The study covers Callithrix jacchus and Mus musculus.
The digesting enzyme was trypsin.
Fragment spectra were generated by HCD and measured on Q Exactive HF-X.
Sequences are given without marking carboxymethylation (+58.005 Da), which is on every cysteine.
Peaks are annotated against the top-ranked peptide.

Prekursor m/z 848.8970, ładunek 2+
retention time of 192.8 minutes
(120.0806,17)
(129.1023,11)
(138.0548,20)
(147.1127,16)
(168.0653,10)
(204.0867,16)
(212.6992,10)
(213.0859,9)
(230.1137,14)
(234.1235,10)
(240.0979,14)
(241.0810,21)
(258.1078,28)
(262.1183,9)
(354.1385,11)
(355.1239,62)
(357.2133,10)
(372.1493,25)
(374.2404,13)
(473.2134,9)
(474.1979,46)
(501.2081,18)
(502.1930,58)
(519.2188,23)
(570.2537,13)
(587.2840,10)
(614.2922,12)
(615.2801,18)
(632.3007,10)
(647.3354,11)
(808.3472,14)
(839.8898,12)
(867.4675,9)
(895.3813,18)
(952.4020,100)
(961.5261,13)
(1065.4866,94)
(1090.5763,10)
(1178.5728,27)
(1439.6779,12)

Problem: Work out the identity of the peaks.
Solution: 952.4020 (y9) | 1065.4866 (y10) | 355.1239 (b3-NH3) | 502.1930 (b4-NH3) | 258.1078 (b2) | 1178.5728 (y11) | 372.1493 (b3) | 519.2188 (b4) | 241.0810 (b2-NH3) | 501.2081 (b4-H2O) | 895.3813 (y8) | 615.2801 (b5-NH3) | 120.0806 (Imm-F) | 147.1127 (y1) | 808.3472 (y7) | 240.0979 (b2-H2O) | 230.1137 (a2) | 374.2404 (y3) | 839.8898 (parent-H2O++) | 1439.6779 (y13) | 614.2922 (b5-H2O) | 129.1023 (y1-H2O) | 647.3354 (y6) | 354.1385 (b3-H2O) | 632.3007 (b5) | 234.1235 (internal NF-CO) | 357.2133 (y3-NH3) | 262.1183 (internal NF)

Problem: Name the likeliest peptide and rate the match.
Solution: QENFILGSCGTDQVK
Estimated confidence: very high

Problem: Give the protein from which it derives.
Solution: Protein rogdi homolog (Rogdi, Q3TDK6, Mus musculus), residues 58 to 72; the same sequence is also encoded elsewhere (other genes: 1).